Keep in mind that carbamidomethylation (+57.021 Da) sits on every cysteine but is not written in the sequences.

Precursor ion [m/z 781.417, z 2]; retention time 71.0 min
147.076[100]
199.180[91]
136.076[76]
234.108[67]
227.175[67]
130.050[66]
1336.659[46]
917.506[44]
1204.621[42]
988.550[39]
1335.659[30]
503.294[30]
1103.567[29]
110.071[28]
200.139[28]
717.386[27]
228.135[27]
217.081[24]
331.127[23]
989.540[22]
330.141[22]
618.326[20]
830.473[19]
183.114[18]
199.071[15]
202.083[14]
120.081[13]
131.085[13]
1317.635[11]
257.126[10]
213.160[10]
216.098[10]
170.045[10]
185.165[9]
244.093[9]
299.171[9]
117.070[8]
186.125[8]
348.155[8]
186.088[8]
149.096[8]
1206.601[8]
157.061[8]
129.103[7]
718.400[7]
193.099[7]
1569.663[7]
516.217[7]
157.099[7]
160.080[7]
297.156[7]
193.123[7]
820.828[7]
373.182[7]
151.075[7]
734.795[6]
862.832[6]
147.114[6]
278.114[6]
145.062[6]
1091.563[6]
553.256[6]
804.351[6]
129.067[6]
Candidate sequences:
  LIMTDASLVDLNTR [firm, 99%]
Modifications: none
Formula: C66H116N18O23S
Explained intensity: 38%
Bond coverage: 9 of 13
Protein: Mitochondrial amidoxime reducing component 2 (MTARC2, Q969Z3)
Location: 213-226
Neutral mass: 1560.819 Da
Cleavage: one end was not made by the enzyme
Assignments: 199.180 a2, 227.175 b2, 373.182 y3-17, 503.294 y4, 618.326 y5, 717.386 y6, 830.473 y7, 917.506 y8, 988.550 y9, 1103.567 y10, 1204.621 y11, 1317.635 y12-18, 1335.659 y12, 1336.659 y12 iso1

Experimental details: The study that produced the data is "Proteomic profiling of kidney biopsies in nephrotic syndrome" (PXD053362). Sampled organism(s): Homo sapiens. Sample conditions: material: laser-microdissected kidney biopsy tissue (FFPE); clinical group: idiopathic nephrotic syndrome. Digested with trypsin. The peptide ions were fragmented by HCD; the mass spectrometer was Orbitrap Exploris 480.